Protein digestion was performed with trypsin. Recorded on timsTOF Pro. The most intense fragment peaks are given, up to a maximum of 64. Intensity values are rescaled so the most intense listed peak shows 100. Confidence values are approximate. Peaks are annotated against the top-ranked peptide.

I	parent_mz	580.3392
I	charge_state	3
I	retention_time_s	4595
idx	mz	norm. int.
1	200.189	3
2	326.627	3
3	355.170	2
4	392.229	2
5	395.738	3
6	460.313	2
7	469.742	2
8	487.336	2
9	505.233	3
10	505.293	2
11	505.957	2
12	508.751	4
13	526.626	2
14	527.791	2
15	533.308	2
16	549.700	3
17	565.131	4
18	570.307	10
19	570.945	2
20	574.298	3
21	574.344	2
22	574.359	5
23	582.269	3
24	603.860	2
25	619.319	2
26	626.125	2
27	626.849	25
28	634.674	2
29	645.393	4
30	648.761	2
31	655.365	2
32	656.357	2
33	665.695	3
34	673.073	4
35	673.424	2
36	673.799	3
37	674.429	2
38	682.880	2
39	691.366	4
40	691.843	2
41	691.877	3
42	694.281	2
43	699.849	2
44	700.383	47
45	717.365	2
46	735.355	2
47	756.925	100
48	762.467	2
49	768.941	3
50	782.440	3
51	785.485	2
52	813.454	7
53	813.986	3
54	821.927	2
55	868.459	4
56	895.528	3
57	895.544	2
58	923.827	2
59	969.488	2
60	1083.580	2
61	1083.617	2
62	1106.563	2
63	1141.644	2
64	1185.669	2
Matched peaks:
505.233,int FIDE
570.307,y11^2+
574.344,precursor-18^3+
626.849,y12^2+
645.393,y7
691.877,y13-17^2+
700.383,y13^2+
756.925,y14^2+
895.544,y9
Peptide call: IILFIDEIHTLVGAGK (0.99)
Modifications: none | Formula: C82H135N19O22 | Theoretical neutral mass: 1738.0029 Da | Matched intensity: 58% | Bond coverage: 6 of 15 | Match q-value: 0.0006 | Residues the ladder does not order: D6-E7, I8-H9, T10-K16